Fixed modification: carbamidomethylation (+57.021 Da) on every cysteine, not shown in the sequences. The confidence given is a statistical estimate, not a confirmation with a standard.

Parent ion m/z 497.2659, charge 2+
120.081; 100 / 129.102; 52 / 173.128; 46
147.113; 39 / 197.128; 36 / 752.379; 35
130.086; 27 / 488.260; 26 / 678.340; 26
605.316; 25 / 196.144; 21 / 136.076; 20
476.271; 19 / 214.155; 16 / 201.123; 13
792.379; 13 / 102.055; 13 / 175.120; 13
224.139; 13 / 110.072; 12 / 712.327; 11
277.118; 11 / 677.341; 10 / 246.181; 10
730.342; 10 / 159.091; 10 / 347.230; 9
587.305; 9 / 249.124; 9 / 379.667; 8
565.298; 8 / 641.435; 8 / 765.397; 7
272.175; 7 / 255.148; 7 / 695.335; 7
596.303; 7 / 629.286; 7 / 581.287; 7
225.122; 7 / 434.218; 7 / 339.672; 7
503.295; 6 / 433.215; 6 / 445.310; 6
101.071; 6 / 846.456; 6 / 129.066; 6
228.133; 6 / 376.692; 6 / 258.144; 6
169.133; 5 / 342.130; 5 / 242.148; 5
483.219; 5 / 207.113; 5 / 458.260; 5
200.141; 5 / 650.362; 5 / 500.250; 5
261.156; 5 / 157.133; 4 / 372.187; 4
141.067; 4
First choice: QLFEETVK
Assignment confidence: confident
PTMs: none; Elemental formula: C45H72N10O15; Theoretical neutral mass: 992.5179 Da; Mass error: -0.6 ppm; Matched intensity: 61%; Bond coverage: 6 of 7; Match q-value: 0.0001; Source protein: Golgin subfamily A member 7B (GOLGA7B, Q9D428); Organism: Mus musculus; Precursor neutral mass: 992.517 Da; Residues whose order the peaks leave open: Q1-L2
Matched peaks:
  147.113 y1
  246.181 y2
  347.230 y3
  476.271 y4
  605.316 y5
  752.379 y6
  376.692 y6(2+)
  242.148 b2
  129.102 y1-H2O
  130.086 y1-NH3
  458.260 y4-H2O
  587.305 y5-H2O
  224.139 b2-H2O
  225.122 b2-NH3
  372.187 b3-NH3
  500.250 b4-H2O
  629.286 b5-H2O
  730.342 b6-H2O
  101.071 a1
  214.155 a2
  488.260 p-H2O(2+)
  173.128 int(TV-CO)
  201.123 int(TV)
  249.124 int(FE-CO)
  277.118 int(FE)
  102.055 immonium E
  120.081 immonium F

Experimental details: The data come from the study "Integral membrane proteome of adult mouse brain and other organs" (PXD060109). The biological source of the sample is Mus musculus. Sample conditions: genotype: wild type; material: forebrain; extract: integral membrane fraction (carbonate-extracted); time: adult. Digested with trypsin.